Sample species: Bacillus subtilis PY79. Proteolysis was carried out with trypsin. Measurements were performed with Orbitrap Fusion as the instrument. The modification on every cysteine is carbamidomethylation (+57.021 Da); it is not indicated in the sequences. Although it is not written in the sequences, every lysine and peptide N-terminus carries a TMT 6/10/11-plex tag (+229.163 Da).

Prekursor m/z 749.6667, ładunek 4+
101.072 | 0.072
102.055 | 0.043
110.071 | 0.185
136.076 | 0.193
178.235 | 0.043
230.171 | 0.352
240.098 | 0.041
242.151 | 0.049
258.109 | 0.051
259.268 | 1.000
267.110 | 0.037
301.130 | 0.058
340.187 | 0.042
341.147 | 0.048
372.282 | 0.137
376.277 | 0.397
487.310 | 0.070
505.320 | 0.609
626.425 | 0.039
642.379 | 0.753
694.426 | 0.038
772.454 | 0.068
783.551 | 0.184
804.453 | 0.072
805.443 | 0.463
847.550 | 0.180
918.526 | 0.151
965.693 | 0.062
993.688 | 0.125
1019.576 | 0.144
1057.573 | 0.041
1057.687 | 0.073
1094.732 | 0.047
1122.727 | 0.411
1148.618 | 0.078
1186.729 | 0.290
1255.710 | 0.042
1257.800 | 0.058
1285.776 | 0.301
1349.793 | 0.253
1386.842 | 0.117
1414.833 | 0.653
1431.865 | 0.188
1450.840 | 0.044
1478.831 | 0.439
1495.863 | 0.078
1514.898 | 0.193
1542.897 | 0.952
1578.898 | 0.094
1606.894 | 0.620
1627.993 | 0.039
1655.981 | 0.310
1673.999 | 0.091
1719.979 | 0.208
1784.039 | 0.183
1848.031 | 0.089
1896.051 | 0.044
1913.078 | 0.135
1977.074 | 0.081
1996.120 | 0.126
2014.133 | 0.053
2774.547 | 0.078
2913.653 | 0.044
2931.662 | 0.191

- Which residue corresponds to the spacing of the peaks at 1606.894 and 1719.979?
  For a gap of 113.085, the match is leucine or isoleucine (L/I), with residue mass 113.084.

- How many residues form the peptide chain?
  18 residues.

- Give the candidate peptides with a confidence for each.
  M[+15.9949]IKPIEYEQLQETLYHEK - 99%

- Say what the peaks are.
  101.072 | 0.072 Q immonium
102.055 | 0.043 E immonium
110.071 | 0.185 H immonium
136.076 | 0.193 Y immonium
178.235 | 0.043 unknown
230.171 | 0.352 tag ion
240.098 | 0.041 internal EQ-H2O
242.151 | 0.049 internal QL
258.109 | 0.051 internal EQ
259.268 | 1.000 unknown
267.110 | 0.037 internal HE
301.130 | 0.058 internal YH
340.187 | 0.042 internal PIE
341.147 | 0.048 unknown
372.282 | 0.137 unknown
376.277 | 0.397 y1
487.310 | 0.070 y2-H2O
505.320 | 0.609 y2
626.425 | 0.039 unknown
642.379 | 0.753 y3
694.426 | 0.038 unknown
772.454 | 0.068 unknown
783.551 | 0.184 b3-CH4SO
804.453 | 0.072 unknown
805.443 | 0.463 y4
847.550 | 0.180 b3
918.526 | 0.151 y5
965.693 | 0.062 unknown
993.688 | 0.125 b5-CH4SO
1019.576 | 0.144 y6
1057.573 | 0.041 unknown
1057.687 | 0.073 b5
1094.732 | 0.047 unknown
1122.727 | 0.411 b6-CH4SO
1148.618 | 0.078 y7
1186.729 | 0.290 b6
1255.710 | 0.042 unknown
1257.800 | 0.058 unknown
1285.776 | 0.301 unknown
1349.793 | 0.253 b7
1386.842 | 0.117 unknown
1414.833 | 0.653 b8-CH4SO
1431.865 | 0.188 unknown
1450.840 | 0.044 a8
1478.831 | 0.439 b8
1495.863 | 0.078 unknown
1514.898 | 0.193 unknown
1542.897 | 0.952 b9-CH4SO
1578.898 | 0.094 a9
1606.894 | 0.620 b9
1627.993 | 0.039 unknown
1655.981 | 0.310 b10-CH4SO
1673.999 | 0.091 unknown
1719.979 | 0.208 b10
1784.039 | 0.183 b11-CH4SO
1848.031 | 0.089 b11
1896.051 | 0.044 unknown
1913.078 | 0.135 b12-CH4SO
1977.074 | 0.081 b12
1996.120 | 0.126 unknown
2014.133 | 0.053 b13-CH4SO
2774.547 | 0.078 unknown
2913.653 | 0.044 unknown
2931.662 | 0.191 unknown